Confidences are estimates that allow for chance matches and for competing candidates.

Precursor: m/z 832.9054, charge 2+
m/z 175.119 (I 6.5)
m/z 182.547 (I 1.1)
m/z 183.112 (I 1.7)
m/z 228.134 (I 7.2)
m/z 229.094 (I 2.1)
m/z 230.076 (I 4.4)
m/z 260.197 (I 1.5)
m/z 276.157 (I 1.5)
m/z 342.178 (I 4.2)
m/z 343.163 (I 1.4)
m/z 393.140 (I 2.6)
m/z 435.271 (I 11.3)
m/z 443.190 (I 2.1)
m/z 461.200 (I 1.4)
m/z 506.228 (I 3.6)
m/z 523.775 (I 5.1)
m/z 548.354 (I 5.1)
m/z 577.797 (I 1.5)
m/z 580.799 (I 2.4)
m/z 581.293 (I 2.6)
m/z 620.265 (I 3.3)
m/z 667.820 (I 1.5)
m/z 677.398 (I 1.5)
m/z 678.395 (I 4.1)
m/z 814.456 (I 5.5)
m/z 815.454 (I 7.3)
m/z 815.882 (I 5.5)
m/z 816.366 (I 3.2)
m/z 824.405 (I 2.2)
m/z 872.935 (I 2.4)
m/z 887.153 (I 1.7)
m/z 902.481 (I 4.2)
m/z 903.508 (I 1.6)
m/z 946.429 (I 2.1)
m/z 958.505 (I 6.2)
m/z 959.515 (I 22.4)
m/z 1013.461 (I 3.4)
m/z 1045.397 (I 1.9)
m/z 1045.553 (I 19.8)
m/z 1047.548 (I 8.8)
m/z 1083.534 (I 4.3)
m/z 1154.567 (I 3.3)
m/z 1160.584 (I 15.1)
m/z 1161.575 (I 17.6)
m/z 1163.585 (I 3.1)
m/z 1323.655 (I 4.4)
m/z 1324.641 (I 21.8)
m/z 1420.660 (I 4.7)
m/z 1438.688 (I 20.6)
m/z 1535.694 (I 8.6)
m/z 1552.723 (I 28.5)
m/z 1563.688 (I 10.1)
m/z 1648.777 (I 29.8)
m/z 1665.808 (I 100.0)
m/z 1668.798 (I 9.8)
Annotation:
y1 +R: 175.119
y3 +FL: 435.271
y4 +I: 548.354
y5 +E: 677.398
y6 +H: 814.456
y8 +GS: 958.505
y9 +S: 1045.553
y10 +N[Deamidated]: 1160.584
y10++: 580.799
y11 +Y: 1323.655
b2 +LN: 228.134
b3 +N: 342.178
b5 +YN[Deamidated]: 620.265
y12-NH3: 1420.660
prec-NH3++: 824.405
int NYN[Deamidated]: 393.140
Assignment: LNNYN[Deamidated]SGSHEIFLR
Est. probability: 95%
Runners-up: none
Calculated mass: 1663.7954 Da | Mass error: +0.5 ppm | Cleavages seen: 10 of 13 | Precursor neutral mass: 1663.796 Da | Order not shown by the fragments: L1-N2, G7-S8, F12-L13

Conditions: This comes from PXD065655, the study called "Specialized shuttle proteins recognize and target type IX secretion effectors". The biological source of the sample is Flavobacterium johnsoniae. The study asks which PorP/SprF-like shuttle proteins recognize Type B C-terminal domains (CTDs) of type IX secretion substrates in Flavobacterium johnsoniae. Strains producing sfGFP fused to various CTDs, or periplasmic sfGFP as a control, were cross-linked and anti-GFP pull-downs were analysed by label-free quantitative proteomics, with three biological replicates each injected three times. The sample: strain: CJ1827 (streptomycin-resistant derivative of ATCC 17061); material: cell lysate; medium: Casitone Yeast Extract (CYE); extract: anti-GFP co-immunoprecipitation after DSSO cross-linking. Peptides were generated by digestion with trypsin. The mass spectrometer was Q Exactive Plus. Charge deconvolution was applied to those fragments whose charge was readable.